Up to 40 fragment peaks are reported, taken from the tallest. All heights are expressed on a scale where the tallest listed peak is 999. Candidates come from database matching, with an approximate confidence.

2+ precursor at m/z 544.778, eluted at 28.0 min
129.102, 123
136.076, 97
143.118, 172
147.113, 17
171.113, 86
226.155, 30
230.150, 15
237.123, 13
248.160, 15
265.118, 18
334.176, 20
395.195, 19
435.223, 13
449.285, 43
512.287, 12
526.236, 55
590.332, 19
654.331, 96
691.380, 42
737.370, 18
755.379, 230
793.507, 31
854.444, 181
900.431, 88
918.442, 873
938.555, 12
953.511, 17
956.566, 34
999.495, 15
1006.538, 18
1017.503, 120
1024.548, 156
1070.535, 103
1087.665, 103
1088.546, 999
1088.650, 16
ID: AVYTKMM[+15.9949]TK
Probability: 0.95
PTMs: oxidation on M7
Formula: C47H81N11O14S2
Theoretical neutral mass: 1087.5406 Da
Explained intensity: 86%
Cleavages seen: 8 of 8
Protein match: Glucose-6-phosphate 1-dehydrogenase (G6PD, P11413)
Residues: 399-407
Species: Homo sapiens
Measured neutral mass: 1087.541 Da
Stretches of unproven order: none
Assigned peaks: 129.102 y1-H2O | 136.076 immonium Y | 143.118 a2 | 147.113 y1 | 171.113 b2 | 230.150 y2-H2O | 237.123 YT-CO internal | 248.160 y2 | 265.118 YT internal | 334.176 b3 | 395.195 y3 | 435.223 b4 | 526.236 y4 | 590.332 y5-CH4SO | 654.331 y5 | 691.380 y6-CH4SO | 737.370 y6-H2O | 755.379 y6 | 854.444 y7-CH4SO | 900.431 y7-H2O | 918.442 y7 | 953.511 y8-CH4SO | 999.495 y8-H2O | 1017.503 y8 | 1088.546 parent

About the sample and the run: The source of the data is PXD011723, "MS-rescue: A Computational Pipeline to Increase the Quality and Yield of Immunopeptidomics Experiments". Organism: Homo sapiens. Sample details: strain: Jurkat; material: cells; health: T-cell acute lymphoblastic leukemia; treatment: lysis with Triton X-100; dose: 0.113% (w/v); detergent concentration: high relative to critical micelle concentration; extract: HLA class I immunoprecipitation (W6/32); fraction: pooled odd fractions. The peptides went into the measurement without being digested by a protease. The data come from Orbitrap Fusion Lumos.